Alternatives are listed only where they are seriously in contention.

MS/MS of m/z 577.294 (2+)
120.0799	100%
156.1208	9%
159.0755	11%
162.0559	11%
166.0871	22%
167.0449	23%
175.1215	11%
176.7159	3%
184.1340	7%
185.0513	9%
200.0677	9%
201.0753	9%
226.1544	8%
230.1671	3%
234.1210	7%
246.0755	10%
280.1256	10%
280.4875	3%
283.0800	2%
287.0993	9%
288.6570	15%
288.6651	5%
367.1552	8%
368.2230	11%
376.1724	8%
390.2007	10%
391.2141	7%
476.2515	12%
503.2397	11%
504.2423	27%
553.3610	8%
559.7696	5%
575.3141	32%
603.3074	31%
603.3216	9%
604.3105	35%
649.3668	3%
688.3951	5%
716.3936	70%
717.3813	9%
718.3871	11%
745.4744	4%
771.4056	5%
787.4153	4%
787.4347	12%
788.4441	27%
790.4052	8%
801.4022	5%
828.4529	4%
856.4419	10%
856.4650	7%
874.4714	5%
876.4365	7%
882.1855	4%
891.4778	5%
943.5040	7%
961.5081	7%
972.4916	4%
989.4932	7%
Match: [TMT6plex]-C[Carbamidomethyl]NVLASNF
Confidence: very high, 99%
Runners-up: none close
Matched intensity: 49% | Source protein: Uncharacterized protein (HaLaN_13706, A0A699ZMS7) | Position in protein: 22-29 | Cleavage: one end was not made by the enzyme
Explained peaks:
166.0871	y1
280.1256	y2
367.1552	y3
390.2007	b1
504.2423	b2
603.3074	b3
716.3936	b4
787.4347	b5
874.4714	b6
856.4650	b6-H2O
476.2515	a2
575.3141	a3
688.3951	a4
159.0755	int AS
120.0799	imm. F

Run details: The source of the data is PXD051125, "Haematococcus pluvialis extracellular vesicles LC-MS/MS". Recorded for this sample: organism: Haematococcus pluvialis; material: extracellular vesicles from culture medium; treatment: high light (350 µmol/m2/s) and sodium acetate (45 mM) stress; extract: exosome protein extraction kit, tryptic peptides; method: TMT labelling, HPLC fractionation, LC-MS/MS. The protein sample was treated with trypsin for digestion.